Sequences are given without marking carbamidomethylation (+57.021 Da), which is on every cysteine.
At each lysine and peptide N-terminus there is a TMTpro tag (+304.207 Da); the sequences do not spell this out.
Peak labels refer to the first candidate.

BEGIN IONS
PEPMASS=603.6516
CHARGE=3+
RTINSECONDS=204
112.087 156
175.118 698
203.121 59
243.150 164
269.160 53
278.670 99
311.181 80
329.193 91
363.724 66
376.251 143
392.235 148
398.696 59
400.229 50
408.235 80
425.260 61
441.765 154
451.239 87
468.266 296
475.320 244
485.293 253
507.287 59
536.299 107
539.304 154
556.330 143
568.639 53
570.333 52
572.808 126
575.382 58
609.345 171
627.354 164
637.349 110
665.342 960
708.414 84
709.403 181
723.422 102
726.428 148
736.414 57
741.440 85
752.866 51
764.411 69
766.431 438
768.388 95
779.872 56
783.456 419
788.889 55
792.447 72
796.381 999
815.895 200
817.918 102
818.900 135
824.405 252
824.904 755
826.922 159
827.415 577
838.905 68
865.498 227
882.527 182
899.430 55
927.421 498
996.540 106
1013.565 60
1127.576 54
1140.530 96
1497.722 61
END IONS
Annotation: y1 at 175.118, y4 at 485.293, y4²⁺ at 243.150, y5 at 556.330, y5²⁺ at 278.670, y7 at 726.428, y7²⁺ at 363.724, y8 at 783.456, y8²⁺ at 392.235, y9 at 882.527, y9²⁺ at 441.765, y10 at 1013.565, y10²⁺ at 507.287, y11²⁺ at 572.808, b3 at 536.299, b4 at 665.342, b5 at 796.381, b6 at 927.421, b9 at 1140.530, b14²⁺ at 817.918, y4-NH3 at 468.266, y5-NH3 at 539.304, y7-NH3 at 709.403, y8-NH3 at 766.431, y9-NH3 at 865.498, y10-NH3 at 996.540, y11-NH3 at 1127.576, a4 at 637.349, a5 at 768.388, a6 at 899.430, internal-PGR at 311.181, imm(R-NH3) at 112.087
Candidate: SSGEMMVGGLAPGRR (very high)
Error: -1.5 ppm; Explained intensity: 64%; Bonds covered: 10 of 14; Protein match: Glial fibrillary acidic protein (GFAP, P14136); Residues: 16-30; Termini: one end was not made by the enzyme; Residues whose order the peaks leave open: S1-G3, P12-R14

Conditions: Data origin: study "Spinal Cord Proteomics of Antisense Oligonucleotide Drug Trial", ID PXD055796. Sample from Homo sapiens. Sample conditions: run type: fraction series; material: spinal cord tissue; extract: high-pH reversed-phase peptide fraction; fraction: 86. Protein cleavage by trypsin. Data were collected with HCD fragmentation on Orbitrap Astral.